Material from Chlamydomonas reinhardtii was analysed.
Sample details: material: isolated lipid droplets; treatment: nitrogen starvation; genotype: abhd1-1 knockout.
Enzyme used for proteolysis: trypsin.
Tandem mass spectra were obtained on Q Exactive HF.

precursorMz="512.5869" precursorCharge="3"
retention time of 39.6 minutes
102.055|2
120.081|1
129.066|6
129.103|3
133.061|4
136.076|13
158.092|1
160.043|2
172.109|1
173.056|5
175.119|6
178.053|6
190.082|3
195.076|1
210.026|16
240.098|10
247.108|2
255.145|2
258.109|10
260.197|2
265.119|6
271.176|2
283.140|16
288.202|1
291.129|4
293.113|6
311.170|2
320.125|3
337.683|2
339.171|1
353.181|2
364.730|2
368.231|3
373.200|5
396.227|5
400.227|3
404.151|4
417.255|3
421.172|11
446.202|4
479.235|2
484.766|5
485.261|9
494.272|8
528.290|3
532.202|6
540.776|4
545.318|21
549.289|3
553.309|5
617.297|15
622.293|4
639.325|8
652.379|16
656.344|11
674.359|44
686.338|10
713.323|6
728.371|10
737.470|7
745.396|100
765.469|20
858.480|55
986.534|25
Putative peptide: (ac)-SQYEQLAEQNRK - 0.90
Formula: C64H102N20O24; Bonds covered: 8 of 11; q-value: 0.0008; Species: Homo sapiens; Order taken from the database: S1-Q2, N10-K12
Fragment matches: {"y(6)": 745.396, "y(7)": 858.480, "y(5)": 674.359, "y(8)": 986.534, "y(4)": 545.318, "imm. Y": 136.076, "b(3)": 421.172, "y(5)-H2O": 656.344, "b(2)-H2O": 240.098, "b(2)": 258.109, "y(6)-NH3": 728.371, "y(8)-NH3^2": 485.261, "b(4)-H2O": 532.202, "YE internal": 293.113, "YE-CO internal": 265.119, "y(6)^2": 373.200, "y(8)-H2O^2": 484.766, "y(1)-H2O": 129.103, "y(4)-NH3": 528.290, "y(3)-NH3": 400.227, "y(3)": 417.255, "y(9)-H2O^2": 549.289, "a(1)": 102.055, "y(5)^2": 337.683}